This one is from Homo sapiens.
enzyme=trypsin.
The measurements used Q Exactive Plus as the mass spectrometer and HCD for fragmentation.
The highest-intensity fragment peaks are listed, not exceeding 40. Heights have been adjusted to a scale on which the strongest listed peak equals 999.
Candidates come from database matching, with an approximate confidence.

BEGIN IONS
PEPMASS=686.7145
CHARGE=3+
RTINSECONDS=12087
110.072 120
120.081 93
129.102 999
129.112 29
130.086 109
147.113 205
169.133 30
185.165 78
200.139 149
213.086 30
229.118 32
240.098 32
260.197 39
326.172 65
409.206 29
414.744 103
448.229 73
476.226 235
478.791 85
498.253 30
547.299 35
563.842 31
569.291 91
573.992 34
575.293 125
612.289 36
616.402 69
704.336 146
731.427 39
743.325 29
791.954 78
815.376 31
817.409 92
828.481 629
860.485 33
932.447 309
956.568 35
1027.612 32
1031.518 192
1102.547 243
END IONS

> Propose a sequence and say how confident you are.
[Gln->pyro-Glu]-QQVHVELDVAKPDLTAALK
Chance of being right: 0.99

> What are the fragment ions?
129.102 is y_1-H2O; 828.481 is y_8; 932.447 is b_8; 1102.547 is b_10; 476.226 is b_4; 147.113 is y_1; 1031.518 is b_9; 200.139 is int. AK; 704.336 is b_6; 575.293 is b_5; 110.072 is immonium H; 130.086 is y_1-NH3; 414.744 is y_8^2+; 817.409 is b_7; 569.291 is int. PDLTAA; 478.791 is y_9^2+; 791.954 is y_15^2+; 448.229 is a_4; 616.402 is y_6; 326.172 is int. PDL; 731.427 is y_7; 260.197 is y_2; 547.299 is a_5; 956.568 is y_9; 573.992 is y_16^3+; 860.485 is y_16^2+; 1027.612 is y_10; 240.098 is b_2; 229.118 is int. VE; 563.842 is y_11^2+; 498.253 is int. PDLTA; 213.086 is int. PD